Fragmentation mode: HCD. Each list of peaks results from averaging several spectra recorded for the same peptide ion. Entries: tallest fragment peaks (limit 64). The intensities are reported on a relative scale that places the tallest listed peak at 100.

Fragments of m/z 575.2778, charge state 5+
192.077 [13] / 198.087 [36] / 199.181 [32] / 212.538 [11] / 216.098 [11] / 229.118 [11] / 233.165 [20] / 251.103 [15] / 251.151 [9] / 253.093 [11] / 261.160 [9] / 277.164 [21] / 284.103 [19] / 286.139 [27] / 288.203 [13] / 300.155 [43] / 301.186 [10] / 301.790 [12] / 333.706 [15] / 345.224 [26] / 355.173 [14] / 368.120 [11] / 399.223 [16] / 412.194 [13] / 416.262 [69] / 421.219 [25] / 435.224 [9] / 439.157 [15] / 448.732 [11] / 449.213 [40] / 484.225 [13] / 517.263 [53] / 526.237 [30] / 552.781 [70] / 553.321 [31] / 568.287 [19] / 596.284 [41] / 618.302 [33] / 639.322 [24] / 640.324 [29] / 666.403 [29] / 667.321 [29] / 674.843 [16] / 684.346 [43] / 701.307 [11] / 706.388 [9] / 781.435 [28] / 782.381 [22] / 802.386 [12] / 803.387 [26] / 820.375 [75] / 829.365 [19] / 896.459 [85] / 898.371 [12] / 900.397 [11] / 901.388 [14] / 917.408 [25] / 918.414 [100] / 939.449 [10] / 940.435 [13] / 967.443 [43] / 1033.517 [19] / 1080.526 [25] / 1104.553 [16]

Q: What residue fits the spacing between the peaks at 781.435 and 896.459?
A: The gap equals 115.024 and corresponds to aspartate (D), which has a residue mass of 115.027.

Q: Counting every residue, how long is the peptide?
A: The peptide is 26 residues long.

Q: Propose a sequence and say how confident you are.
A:
#1 ELS[Phospho]HFANGFLIGSALMAHDDLHAAVR: firm, 98%

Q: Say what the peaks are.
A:
y3	345.22
y4	416.26
y5	553.32
y5++	277.16
y6	666.40
y6++	333.71
y7	781.44
y8	896.46
y8++	448.73
y9	1033.52
y9++	517.26
y10	1104.55
y10++	552.78
y11++	618.30
y12++	674.84
b4-H3PO4	449.21
b5-H3PO4	596.28
b6-H3PO4	667.32
GSA-H2O internal	198.09
GSA internal	216.10
DL internal	229.12
FL-CO internal	233.17
LH internal	251.15
HD internal	253.09
FL internal	261.16
HDD internal	368.12
AHDD internal	439.16

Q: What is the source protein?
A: Tryptophan biosynthesis protein TrpCF (trpC, P00909), residues 226 to 251.

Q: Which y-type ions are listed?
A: y3, y4, y5, y6, y7, y8, y9, y10, y11 and y12.

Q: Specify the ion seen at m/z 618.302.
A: m/z 618.302 is y11++: the last 11 residues (MAHDDLHAAVR), charge 2+.